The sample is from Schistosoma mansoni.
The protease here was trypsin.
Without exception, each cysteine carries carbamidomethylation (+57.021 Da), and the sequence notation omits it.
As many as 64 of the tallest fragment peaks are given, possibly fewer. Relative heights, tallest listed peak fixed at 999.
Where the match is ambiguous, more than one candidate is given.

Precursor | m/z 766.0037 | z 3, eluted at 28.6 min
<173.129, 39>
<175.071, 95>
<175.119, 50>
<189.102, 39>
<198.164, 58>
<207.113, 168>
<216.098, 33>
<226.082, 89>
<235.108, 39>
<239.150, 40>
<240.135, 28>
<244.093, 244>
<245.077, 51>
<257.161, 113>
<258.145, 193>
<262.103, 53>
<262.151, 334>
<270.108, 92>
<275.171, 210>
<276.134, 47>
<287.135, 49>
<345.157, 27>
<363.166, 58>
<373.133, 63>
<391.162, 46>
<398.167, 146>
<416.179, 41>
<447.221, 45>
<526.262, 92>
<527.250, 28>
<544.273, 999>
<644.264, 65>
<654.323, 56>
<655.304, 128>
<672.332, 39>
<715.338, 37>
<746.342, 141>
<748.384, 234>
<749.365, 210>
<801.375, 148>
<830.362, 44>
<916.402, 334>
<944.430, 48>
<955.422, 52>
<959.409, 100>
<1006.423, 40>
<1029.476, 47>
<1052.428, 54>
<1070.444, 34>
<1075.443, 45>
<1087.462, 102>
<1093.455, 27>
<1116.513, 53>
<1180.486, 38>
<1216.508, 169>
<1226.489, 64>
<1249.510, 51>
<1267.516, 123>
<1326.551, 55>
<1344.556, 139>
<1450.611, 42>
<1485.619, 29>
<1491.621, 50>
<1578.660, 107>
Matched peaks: 175.071: b2, 207.113: int(SF-CO), 216.098: int(QS), 235.108: int(SF), 244.093: b3-H2O, 245.077: int(ED), 257.161: y2-H2O, 258.145: y2-NH3, 262.103: b3, 270.108: int(PGD), 275.171: y2, 276.134: int(FQ), 345.157: int(SFQ-H2O), 363.166: int(SFQ), 373.133: int(QED), 391.162: b4-H2O, 398.167: int(QPGD), 447.221: y4, 526.262: y5-H2O, 527.250: y5-NH3, 544.273: y5, 654.323: y6-H2O, 655.304: y6-NH3, 672.332: y6, 801.375: y7, 916.402: y8, 1029.476: y9, 1052.428: b9, 1075.443: b19^2+, 1116.513: y10, 1180.486: b10, 1249.510: b11-H2O, 1267.516: b11
Suggested sequence: SSSFQEDRDQSIDEQPGDQK
Assignment confidence: 98%
Modified residues: none; Formula: C92H142N28O41; Mass error: +0.2 ppm; Intensity explained: 61%; Order taken from the database: F4-D9, G17-D18